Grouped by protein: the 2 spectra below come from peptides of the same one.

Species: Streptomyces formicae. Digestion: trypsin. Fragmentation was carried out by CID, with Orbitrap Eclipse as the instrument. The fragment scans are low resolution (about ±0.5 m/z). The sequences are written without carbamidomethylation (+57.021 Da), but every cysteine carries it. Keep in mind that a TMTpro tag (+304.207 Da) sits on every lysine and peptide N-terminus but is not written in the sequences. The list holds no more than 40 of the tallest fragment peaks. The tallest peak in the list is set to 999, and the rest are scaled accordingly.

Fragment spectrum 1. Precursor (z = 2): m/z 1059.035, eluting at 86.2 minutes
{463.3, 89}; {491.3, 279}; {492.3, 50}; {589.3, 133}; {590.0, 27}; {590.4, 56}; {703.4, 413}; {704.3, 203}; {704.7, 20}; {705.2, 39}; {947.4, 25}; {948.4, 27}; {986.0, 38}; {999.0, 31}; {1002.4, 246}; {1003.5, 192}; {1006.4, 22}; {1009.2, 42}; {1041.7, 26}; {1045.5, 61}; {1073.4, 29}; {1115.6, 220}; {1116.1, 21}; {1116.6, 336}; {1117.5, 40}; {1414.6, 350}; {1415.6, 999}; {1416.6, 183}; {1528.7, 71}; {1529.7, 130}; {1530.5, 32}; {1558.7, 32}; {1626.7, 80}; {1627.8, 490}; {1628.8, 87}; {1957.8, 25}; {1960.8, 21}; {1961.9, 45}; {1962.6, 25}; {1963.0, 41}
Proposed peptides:
  WPDPSDAPSGVDLGFPR (firm, 99%)
Peak annotations:
463.3 → a1
491.3 → b1
492.3 → b1 isotope
589.3 → y5
703.4 → b3
704.3 → y6
947.4 → y9
1002.4 → b6
1003.5 → b6 isotope
1045.5 → a7
1073.4 → b7
1115.6 → y11
1414.6 → y14
1528.7 → b12
1529.7 → y15
1530.5 → y15 isotope
1626.7 → y16

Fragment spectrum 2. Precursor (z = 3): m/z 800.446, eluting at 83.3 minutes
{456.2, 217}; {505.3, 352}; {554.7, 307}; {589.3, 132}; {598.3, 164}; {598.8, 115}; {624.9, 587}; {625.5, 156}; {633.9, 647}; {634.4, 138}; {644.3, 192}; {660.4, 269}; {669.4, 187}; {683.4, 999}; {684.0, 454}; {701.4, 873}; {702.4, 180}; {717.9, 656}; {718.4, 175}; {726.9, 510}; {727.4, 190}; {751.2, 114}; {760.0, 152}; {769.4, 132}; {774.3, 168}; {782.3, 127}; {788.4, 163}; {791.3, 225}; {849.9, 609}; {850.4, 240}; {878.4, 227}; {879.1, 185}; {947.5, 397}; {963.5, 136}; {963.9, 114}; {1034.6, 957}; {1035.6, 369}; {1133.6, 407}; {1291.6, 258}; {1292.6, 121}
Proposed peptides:
  LLEHPDVSAVSFVGSTPIAR (firm, 99%)
Peak annotations:
456.2 → y4
505.3 → b6++
554.7 → b7++
598.3 → b8++
633.9 → b9++
644.3 → y6
660.4 → b3
683.4 → b10++
701.4 → y7
702.4 → y7 isotope
717.9 → b11-H2O++
726.9 → b11++
782.3 → y8-H2O
791.3 → b12-H2O++
849.9 → b13++
878.4 → b14++
947.5 → y9
963.5 → b16-H2O++
1034.6 → y10
1035.6 → y10 isotope
1133.6 → y11
1291.6 → y13
1292.6 → y13 isotope

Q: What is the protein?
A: methylmalonate-semialdehyde dehydrogenase (CoA acylating) (KY5_2882c, A0A291Q7Y1).

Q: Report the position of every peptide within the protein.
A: LLEHPDVSAVSFVGSTPIAR (213-232), WPDPSDAPSGVDLGFPR (482-498).

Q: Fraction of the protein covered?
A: Of 500 residues, they cover 37 (7%).